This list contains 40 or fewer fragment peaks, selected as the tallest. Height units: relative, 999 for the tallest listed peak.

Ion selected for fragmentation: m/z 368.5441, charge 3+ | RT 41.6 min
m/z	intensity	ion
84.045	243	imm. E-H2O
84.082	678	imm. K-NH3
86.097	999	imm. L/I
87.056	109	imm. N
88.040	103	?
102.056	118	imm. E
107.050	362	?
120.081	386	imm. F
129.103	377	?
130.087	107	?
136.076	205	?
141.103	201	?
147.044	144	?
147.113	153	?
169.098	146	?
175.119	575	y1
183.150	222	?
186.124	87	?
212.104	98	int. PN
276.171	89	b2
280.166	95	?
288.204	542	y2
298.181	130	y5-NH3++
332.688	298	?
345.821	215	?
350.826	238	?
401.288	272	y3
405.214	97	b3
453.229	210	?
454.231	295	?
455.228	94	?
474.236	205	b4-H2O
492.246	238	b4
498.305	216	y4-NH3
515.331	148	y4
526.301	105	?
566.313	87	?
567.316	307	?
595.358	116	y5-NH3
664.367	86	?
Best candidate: KFESPNILR
Est. probability: 0.99
Alternatives: none close
Error: -2.7 ppm | Share of listed intensity explained: 56% | Backbone bonds with an ion: 7 of 8 | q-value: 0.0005 | Protein's organism: Homo sapiens | Precursor neutral mass: 1102.610 Da

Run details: The sample originates from Homo sapiens. Sample details: treatment: vehicle (DMSO); time: 7 h; method: label-free. The proteins were cleaved with trypsin. These are HCD spectra.